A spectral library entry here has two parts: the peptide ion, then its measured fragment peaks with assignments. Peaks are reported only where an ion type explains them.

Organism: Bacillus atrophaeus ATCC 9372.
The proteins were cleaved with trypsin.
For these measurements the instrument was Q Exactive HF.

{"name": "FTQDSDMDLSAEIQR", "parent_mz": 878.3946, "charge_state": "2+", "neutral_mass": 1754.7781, "mz_values": [221.128,244.092,249.125,416.258,545.300,616.343,703.369,745.327,816.457,931.478,1062.523,1264.565,1379.590], "intensity_values": [23,22,17,27,24,24,100,31,61,37,42,54,81], "ion": ["a2+","internal QD","b2+","y3+","y4+","y5+","y6+","y13-H2O++","y7+","y8+","y9+","y11+","y12+"]}
Confidence: 0.99

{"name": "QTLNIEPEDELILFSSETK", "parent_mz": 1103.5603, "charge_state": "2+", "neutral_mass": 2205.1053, "mz_values": [212.102,228.134,230.112,325.186,343.198,439.227,440.213,457.239,464.231,542.325,551.266,552.318,553.297,570.320,584.254,681.357,682.346,697.339,698.335,699.356,811.419,924.503,1037.575,1094.554,1166.622,1281.638,1490.733,1507.751,1618.782,1636.789,1749.877,1863.925], "intensity_values": [8,20,14,8,7,10,23,13,6,6,16,9,35,6,7,12,7,7,25,12,29,8,6,13,7,5,5,100,14,35,11,8], "ion": ["b2-H2O+","internal LN","b2+","b3-H2O+","b3+","b4-H2O+","b4-NH3+","b4+","y4+","a5+","y5+","b5-H2O+","b5-NH3+","b5+","internal PEDEL","b6-H2O+","b6-NH3+","y12-NH3++","y6+","b6+","y7+","y8+","y9+","parent-H2O++","y10+","y11+","y13-NH3+","y13+","y14-H2O+","y14+","y15+","y16+"]}
Confidence: 0.99

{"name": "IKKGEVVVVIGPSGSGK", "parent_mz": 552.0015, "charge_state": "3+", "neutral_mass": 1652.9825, "mz_values": [129.102,130.086,147.112,171.149,199.144,266.639,291.166,348.187,377.744,427.280,532.271,571.286,589.293,655.410,702.377,754.482,801.445,853.548,900.514,952.623], "intensity_values": [38,8,11,19,13,11,7,7,7,14,53,6,100,13,64,36,23,44,11,23], "ion": ["y1-H2O+","y1-NH3+","y1+","internal VV-CO","internal VV","y6++","y3+","y4+","b7++","b8++","y6+","y7-H2O+","y7+","b6+","y8+","b7+","y9+","b8+","y10+","b9+"]}
Confidence: 0.99